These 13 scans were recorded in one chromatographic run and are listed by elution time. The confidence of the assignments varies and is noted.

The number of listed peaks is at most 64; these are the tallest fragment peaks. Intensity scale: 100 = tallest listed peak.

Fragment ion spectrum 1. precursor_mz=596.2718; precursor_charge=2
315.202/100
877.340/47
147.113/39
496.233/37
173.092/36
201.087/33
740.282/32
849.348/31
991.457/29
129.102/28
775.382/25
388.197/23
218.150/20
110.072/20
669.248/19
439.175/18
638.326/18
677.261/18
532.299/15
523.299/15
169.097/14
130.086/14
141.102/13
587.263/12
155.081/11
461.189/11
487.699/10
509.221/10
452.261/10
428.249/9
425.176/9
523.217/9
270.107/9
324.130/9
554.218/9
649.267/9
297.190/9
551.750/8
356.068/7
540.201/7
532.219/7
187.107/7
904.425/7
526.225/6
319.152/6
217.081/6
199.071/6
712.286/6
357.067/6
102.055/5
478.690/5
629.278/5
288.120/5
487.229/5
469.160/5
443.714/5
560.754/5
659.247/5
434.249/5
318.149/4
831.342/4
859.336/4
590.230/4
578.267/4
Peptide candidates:
1. AESEHDAHPAK	99%
Ion assignments:
mz,ion
102.055,Imm-E
110.072,Imm-H
129.102,y1-H2O
130.086,y1-NH3
141.102,int PA-CO
147.113,y1
169.097,int PA
173.092,a2
199.071,int ES-H2O
201.087,b2
217.081,int ES
218.150,y2
270.107,b3-H2O
288.120,b3
297.190,y3-H2O
315.202,y3
324.130,int HDA
388.197,y7++
434.249,y4-H2O
439.175,b8++
443.714,y8-H2O++
452.261,y4
461.189,int HDAH
478.690,b9-H2O++
487.229,y9-H2O++
487.699,b9++
496.233,y9++
523.217,b10++
523.299,y5
526.225,a5
551.750,y10-H2O++
554.218,b5
560.754,y10++
587.263,p-H2O++
638.326,y6
669.248,b6
712.286,a7
740.282,b7
775.382,y7
849.348,a8
859.336,b8-H2O
877.340,b8
904.425,y8
991.457,y9

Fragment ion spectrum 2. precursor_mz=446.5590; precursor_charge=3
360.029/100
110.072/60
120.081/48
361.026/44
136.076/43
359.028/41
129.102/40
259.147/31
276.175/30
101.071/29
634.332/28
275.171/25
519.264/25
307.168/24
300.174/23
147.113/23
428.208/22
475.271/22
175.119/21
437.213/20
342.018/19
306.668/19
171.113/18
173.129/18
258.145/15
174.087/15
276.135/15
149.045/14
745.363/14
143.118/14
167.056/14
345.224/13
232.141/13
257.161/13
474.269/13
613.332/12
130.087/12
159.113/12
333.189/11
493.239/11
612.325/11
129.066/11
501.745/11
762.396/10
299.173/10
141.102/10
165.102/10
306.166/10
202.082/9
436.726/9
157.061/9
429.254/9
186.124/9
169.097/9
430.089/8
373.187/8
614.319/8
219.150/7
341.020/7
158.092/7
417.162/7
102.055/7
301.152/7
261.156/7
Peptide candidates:
1. NSVFQQGMK(cam)NK	70%
2. NSVFQQGM(cam)KNK	5%
The doubt is over which residue is modified.
Ion assignments under the best match:
mz,ion
101.071,Imm-Q
120.081,Imm-F
129.102,y1-H2O
130.087,y1-NH3
147.113,y1
174.087,a2
202.082,b2
261.156,y2
301.152,b3
373.187,y6-NH3++
437.213,y7-NH3++
519.264,y8++
634.332,y5
745.363,y6-NH3
762.396,y6

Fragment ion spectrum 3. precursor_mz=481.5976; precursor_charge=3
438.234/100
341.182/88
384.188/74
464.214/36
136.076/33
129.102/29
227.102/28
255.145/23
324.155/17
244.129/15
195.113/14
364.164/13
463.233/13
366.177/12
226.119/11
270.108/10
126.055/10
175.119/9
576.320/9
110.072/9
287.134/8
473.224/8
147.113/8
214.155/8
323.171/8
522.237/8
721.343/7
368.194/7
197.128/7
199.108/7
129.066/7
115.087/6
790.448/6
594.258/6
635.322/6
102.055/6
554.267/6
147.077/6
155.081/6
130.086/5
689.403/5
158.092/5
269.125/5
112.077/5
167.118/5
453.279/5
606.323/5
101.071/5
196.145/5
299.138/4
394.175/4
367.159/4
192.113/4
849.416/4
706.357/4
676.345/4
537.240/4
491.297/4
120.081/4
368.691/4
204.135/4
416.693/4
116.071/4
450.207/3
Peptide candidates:
1. SSGKH(cam)VTLLVC(cam)GK	20%
2. SSGK(cam)HVTLLVC(cam)GK	10%
3. (cam)-SSGKHVTLLVC(cam)GK	10%
The doubt is over which residue is modified.
Ion assignments under the best match:
mz,ion
110.072,Imm-H
129.102,y1-H2O
130.086,y1-NH3
147.077,a2
147.113,y1
204.135,y2
269.125,b5-NH3++
364.164,y3
368.691,b7-H2O++
463.233,y4
537.240,b5-NH3
554.267,b5
576.320,y5
635.322,b6-H2O
689.403,y6
790.448,y7

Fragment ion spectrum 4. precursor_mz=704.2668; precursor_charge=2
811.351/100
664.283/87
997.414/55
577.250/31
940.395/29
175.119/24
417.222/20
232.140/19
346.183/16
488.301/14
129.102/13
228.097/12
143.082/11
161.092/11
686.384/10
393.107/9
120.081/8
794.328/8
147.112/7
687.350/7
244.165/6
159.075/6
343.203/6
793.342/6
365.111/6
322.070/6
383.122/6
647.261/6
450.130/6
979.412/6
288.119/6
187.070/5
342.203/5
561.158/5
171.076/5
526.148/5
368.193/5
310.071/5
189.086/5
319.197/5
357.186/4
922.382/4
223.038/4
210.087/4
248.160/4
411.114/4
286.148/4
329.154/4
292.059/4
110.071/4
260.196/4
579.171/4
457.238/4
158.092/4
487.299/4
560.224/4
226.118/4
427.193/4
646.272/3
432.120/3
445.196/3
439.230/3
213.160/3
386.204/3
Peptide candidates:
1. AC(triox)STGEFSC(cam)ANGR	90%
Ion assignments:
mz,ion
120.081,Imm-F
158.092,y1-NH3
159.075,int TG
161.092,int ST-CO
171.076,int ST-H2O
175.119,y1
187.070,int GE
189.086,int ST
223.038,b2
232.140,y2
288.119,int TGE
292.059,b3-H2O
310.071,b3
329.154,y3-NH3
346.183,y3
383.122,a4
393.107,b4-H2O
411.114,b4
417.222,y4
450.130,b5-H2O
560.224,y5-NH3
577.250,y5
579.171,b6-H2O
646.272,y6-H2O
647.261,y6-NH3
664.283,y6
793.342,y7-H2O
794.328,y7-NH3
811.351,y7
922.382,y8-H2O
940.395,y8
979.412,y9-H2O
997.414,y9

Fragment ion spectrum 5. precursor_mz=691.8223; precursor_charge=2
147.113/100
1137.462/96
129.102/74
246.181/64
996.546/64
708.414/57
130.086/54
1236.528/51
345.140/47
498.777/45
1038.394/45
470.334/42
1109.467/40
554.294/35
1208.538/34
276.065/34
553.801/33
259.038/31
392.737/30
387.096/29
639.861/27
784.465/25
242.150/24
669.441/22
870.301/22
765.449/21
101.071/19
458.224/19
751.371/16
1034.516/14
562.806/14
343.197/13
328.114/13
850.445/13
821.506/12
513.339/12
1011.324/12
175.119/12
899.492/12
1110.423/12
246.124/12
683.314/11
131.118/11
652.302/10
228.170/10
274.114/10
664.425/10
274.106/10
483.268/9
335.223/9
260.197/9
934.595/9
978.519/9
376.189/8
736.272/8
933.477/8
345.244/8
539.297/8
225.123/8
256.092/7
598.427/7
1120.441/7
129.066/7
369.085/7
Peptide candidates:
1. C(cam)DQ(-nh3)PDDRPAVVK	75%
Ion assignments:
mz,ion
129.102,y1-H2O
130.086,y1-NH3
147.113,y1
228.170,y2-H2O
246.181,y2
276.065,b2
328.114,int PDD
335.223,y6++
369.085,b3-H2O
387.096,b3
392.737,y7++
498.777,y9++
513.339,y5
554.294,y10++
652.302,int PDDRPA
669.441,y6
683.314,p-NH3++
784.465,y7
870.301,b7
899.492,y8
996.546,y9
1038.394,b9
1109.467,a10
1120.441,b10-NH3
1137.462,b10
1208.538,a11
1236.528,b11

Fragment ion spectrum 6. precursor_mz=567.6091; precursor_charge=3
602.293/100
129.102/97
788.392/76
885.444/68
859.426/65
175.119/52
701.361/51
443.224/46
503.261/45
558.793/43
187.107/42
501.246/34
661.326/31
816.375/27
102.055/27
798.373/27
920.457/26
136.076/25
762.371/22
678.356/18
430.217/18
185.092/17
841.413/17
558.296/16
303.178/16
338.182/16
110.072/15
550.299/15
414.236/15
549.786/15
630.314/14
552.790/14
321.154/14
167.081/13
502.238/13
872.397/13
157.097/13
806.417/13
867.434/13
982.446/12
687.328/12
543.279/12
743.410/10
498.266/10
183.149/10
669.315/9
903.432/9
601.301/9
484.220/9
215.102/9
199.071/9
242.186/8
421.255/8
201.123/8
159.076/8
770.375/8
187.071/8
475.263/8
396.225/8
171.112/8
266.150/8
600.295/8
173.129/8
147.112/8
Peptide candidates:
1. GEKVEGSEPSVTYYR	99%
Ion assignments:
mz,ion
102.055,Imm-E
136.076,Imm-Y
157.097,int PS-CO
159.076,a2
167.081,int PS-H2O
173.129,int VT-CO
175.119,y1
185.092,int PS
187.071,b2
187.107,int SV
201.123,int VT
321.154,y2-NH3
338.182,y2
396.225,b4-H2O
414.236,b4
443.224,y7++
484.220,y3-NH3
501.246,y3
543.279,b5
600.295,b6
602.293,y4
669.315,b7-H2O
687.328,b7
701.361,y5
770.375,y6-H2O
788.392,y6
816.375,b8
867.434,y7-H2O
885.444,y7
982.446,b10-H2O

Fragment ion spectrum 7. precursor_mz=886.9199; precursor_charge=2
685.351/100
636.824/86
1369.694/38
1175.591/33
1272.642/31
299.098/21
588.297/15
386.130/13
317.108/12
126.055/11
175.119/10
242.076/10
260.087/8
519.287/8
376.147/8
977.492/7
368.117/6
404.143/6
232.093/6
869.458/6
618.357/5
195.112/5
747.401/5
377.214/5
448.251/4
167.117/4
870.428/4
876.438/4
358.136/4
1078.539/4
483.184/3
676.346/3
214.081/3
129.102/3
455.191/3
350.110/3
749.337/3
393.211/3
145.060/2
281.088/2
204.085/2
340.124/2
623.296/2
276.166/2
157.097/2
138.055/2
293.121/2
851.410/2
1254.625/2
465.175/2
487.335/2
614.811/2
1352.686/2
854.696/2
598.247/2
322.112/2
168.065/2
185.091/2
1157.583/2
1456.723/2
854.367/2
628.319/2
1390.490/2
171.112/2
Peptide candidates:
1. (fo)-SGSGSPPPTTEEVAATTR	65%
2. SGS(fo)GSPPPTTEEVAATTR	20%
The doubt is over which residue is modified.
Ion assignments under the best match:
mz,ion
145.060,a2
157.097,int SP-CO
167.117,int PP-CO
171.112,int VA
175.119,y1
185.091,int SP
195.112,int PP
232.093,a3
242.076,b3-H2O
260.087,b3
276.166,y2
299.098,b4-H2O
317.108,b4
376.147,a5
377.214,y3
386.130,b5-H2O
393.211,int PPPT
404.143,b5
448.251,y4
483.184,b6-H2O
519.287,y5
588.297,y11++
598.247,b7
618.357,y6
628.319,y12-NH3++
636.824,y12++
676.346,y13-H2O++
685.351,y13++
747.401,y7
876.438,y8
977.492,y9
1078.539,y10
1157.583,y11-H2O
1175.591,y11
1254.625,y12-H2O
1272.642,y12
1369.694,y13
1456.723,y14

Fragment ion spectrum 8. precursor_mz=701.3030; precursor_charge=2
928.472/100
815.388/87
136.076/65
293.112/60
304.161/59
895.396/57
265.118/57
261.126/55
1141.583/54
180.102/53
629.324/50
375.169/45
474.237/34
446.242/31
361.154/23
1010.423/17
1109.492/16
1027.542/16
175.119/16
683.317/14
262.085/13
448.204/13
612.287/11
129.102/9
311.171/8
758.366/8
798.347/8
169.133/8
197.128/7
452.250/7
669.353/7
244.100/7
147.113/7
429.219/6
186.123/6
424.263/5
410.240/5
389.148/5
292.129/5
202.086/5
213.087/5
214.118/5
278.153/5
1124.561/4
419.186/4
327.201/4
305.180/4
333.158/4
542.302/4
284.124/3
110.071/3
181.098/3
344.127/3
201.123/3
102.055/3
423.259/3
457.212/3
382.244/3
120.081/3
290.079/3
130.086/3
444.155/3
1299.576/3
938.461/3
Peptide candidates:
1. YQ(deam)VDPDAC(cam)FSAK	99%
Ion assignments:
mz,ion
120.081,Imm-F
129.102,y1-H2O
130.086,y1-NH3
136.076,Imm-Y
147.113,y1
201.123,y2-NH3
265.118,a2
284.124,int PDA
293.112,b2
305.180,y3
333.158,y6-H2O++
444.155,int PDAC(cam)
448.204,y8++
452.250,y4
683.317,y6
798.347,y7
895.396,y8
1010.423,y9
1109.492,y10

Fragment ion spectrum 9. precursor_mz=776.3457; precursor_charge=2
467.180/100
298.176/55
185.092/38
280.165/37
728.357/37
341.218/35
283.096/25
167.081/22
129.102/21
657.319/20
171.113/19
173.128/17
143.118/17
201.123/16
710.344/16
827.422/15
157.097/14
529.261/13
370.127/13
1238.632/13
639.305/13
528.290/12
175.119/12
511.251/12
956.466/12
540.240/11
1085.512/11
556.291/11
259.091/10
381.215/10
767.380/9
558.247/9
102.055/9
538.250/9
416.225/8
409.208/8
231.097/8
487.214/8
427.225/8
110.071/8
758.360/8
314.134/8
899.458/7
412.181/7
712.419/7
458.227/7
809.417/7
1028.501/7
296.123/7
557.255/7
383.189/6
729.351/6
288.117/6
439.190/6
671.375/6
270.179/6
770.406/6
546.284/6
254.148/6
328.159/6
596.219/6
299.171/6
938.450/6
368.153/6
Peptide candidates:
1. AVTEGAQAVEEPSIC(triox)	85%
Ion assignments:
mz,ion
102.055,Imm-E
143.118,a2
157.097,int PS-CO
167.081,int PS-H2O
171.113,b2
173.128,int VT-CO
185.092,int PS
201.123,int VT
231.097,int TE
254.148,b3-H2O
259.091,int EE
280.165,int PSI-H2O
283.096,y2
288.117,int TEG
296.123,int EPS-H2O
298.176,int PSI
299.171,int QAV
314.134,int EPS
328.159,int GAQA
370.127,y3
383.189,b4-H2O
458.227,b5
467.180,y4
511.251,b6-H2O
529.261,b6
596.219,y5
639.305,b7-H2O
657.319,b7
710.344,b8-H2O
728.357,b8
809.417,b9-H2O
827.422,b9
938.450,b10-H2O
956.466,b10
1085.512,b11

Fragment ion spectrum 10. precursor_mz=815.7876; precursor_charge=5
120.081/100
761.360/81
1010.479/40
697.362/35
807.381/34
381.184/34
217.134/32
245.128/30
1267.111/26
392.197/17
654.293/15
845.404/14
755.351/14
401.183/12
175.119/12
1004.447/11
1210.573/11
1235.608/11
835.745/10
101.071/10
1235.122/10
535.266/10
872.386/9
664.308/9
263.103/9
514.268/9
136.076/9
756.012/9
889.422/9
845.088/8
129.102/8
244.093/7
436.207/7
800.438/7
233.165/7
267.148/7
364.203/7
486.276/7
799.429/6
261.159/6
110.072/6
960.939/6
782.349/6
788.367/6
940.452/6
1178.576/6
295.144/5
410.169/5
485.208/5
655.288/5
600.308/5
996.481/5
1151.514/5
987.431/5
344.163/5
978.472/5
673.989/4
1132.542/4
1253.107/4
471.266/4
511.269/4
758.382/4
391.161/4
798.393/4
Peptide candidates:
1. LFVTHGGMNSVM(diox)EAVHHGVPMVGIPFFFDQPENM(ox)VR	15%
2. LFVTHGGM(diox)NSVMEAVHHGVPMVGIPFFFDQPENM(ox)VR	10%
3. LFVTHGGMNSVMEAVHHGVPM(diox)VGIPFFFDQPENM(ox)VR	10%
The doubt is over which residue is modified.
Ion assignments under the best match:
mz,ion
101.071,Imm-Q
110.072,Imm-H
120.081,Imm-F
175.119,y1
217.134,int PF-CO
233.165,a2
244.093,int DQ
245.128,int PF
261.159,b2
263.103,int FD
267.148,int FF-CO
295.144,int FF
381.184,y6++
391.161,int FDQ
392.197,int PFF
410.169,int FFD
436.207,y7-H2O++
471.266,y4-CH4SO
535.266,y4
600.308,y5-CH4SO
654.293,int PFFFD
664.308,y5
697.362,y6-CH4SO
755.351,b21+++
761.360,y6
782.349,int PFFFDQ
788.367,b22+++
807.381,b23+++
872.386,y7-NH3
889.422,y7
940.452,y8-CH4SO
1004.447,y8
1151.514,y9
1210.573,b23++
1267.111,b24++

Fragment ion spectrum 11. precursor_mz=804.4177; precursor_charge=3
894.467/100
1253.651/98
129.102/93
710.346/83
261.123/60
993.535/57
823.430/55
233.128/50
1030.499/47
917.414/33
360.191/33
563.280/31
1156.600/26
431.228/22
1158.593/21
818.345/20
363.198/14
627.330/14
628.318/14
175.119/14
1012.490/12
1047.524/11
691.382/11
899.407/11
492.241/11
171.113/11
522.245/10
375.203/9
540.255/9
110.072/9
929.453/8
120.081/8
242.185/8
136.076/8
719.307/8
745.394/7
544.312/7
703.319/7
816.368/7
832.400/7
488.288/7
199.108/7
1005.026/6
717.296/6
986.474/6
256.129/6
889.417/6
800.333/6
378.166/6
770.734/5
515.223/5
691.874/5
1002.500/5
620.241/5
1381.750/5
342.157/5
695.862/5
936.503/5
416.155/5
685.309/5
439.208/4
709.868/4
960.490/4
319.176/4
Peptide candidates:
1. TPGFHYDVLKPYVAIFAESTR	99%
Ion assignments:
mz,ion
110.072,Imm-H
120.081,Imm-F
136.076,Imm-Y
171.113,a2
175.119,y1
199.108,b2
233.128,int PY-CO
242.185,int LK
256.129,b3
261.123,int PY
342.157,int GFH
360.191,int PYV
363.198,y3
378.166,int YDV
416.155,int HYD
431.228,int PYVA
439.208,int PGFH
488.288,int KPYV
492.241,y4
515.223,int HYDV
522.245,b5-H2O
540.255,b5
544.312,int PYVAI
563.280,y5
627.330,y11++
685.309,b6-H2O
691.382,y12++
703.319,b6
710.346,y6
717.296,int PGFHYD
770.734,y20+++
800.333,b7-H2O
818.345,b7
823.430,y7
889.417,a8
894.467,y8
899.407,b8-H2O
917.414,b8
936.503,y16++
993.535,y9
1002.500,a9
1005.026,y17++
1012.490,b9-H2O
1030.499,b9
1156.600,y10
1158.593,b10
1253.651,y11
1381.750,y12

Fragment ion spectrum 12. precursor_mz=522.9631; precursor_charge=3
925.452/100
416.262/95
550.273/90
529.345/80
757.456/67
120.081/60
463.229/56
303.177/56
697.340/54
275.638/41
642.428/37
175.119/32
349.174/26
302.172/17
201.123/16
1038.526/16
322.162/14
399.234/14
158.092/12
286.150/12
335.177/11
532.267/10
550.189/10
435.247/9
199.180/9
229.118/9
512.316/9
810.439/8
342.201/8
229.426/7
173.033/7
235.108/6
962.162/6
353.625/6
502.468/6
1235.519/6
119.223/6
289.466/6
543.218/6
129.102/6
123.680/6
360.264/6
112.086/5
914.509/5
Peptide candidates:
1. (fo)-RHLDFLDILLGAR	90%
Ion assignments:
mz,ion
112.086,Imm-R-NH3
120.081,Imm-F
158.092,y1-NH3
175.119,y1
201.123,int LD-CO
229.118,int LD
275.638,b4++
286.150,y3-NH3
303.177,y3
322.162,b2
342.201,int LDI
349.174,b5++
399.234,y4-NH3
416.262,y4
435.247,b3
463.229,b7++
512.316,y5-NH3
529.345,y5
532.267,b4-H2O
550.273,b4
642.428,y6
697.340,b5
757.456,y7
925.452,b7
1038.526,b8

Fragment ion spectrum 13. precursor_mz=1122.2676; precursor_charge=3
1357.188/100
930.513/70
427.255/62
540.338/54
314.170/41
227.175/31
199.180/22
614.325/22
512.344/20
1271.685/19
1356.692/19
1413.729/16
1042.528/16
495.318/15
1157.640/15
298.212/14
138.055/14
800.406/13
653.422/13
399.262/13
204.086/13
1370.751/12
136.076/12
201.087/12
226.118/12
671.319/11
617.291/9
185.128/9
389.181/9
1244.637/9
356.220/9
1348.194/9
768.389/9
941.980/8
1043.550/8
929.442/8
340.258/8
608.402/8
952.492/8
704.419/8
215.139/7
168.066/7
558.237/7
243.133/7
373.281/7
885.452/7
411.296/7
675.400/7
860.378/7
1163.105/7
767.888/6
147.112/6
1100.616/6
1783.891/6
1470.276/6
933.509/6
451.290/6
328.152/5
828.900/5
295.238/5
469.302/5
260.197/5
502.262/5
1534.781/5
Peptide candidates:
1. ILAELLPQYLDQDLYAIVNGGIPETTELLK + a sodium ion in place of a proton (+21.982 Da) (site open)	90%
Ion assignments:
mz,ion
136.076,Imm-Y
147.112,y1
185.128,int LA
199.180,a2
201.087,int AE
215.139,int EL-CO
226.118,int PQ
227.175,b2
243.133,int EL
260.197,y2
298.212,b3
314.170,int LAE
328.152,int PET
356.220,int ELL
373.281,y3
389.181,int PQY
399.262,a4
427.255,b4
502.262,int LPQY
512.344,a5
540.338,b5
558.237,int PETTE
617.291,int PQYLD
653.422,b6
671.319,int PETTEL
704.419,y6
930.513,y8
1100.616,y10
1157.640,y11
1271.685,y12
1356.692,y24++
1370.751,y13
1534.781,b13

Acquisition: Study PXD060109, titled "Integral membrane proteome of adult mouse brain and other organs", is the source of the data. Organism(s): Mus musculus. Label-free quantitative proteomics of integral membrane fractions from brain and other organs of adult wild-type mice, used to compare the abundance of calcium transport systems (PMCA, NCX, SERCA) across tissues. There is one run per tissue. Conditions of this sample: genotype: wild type; material: kidney; extract: integral membrane fraction (carbonate-extracted); time: adult. Enzyme: trypsin.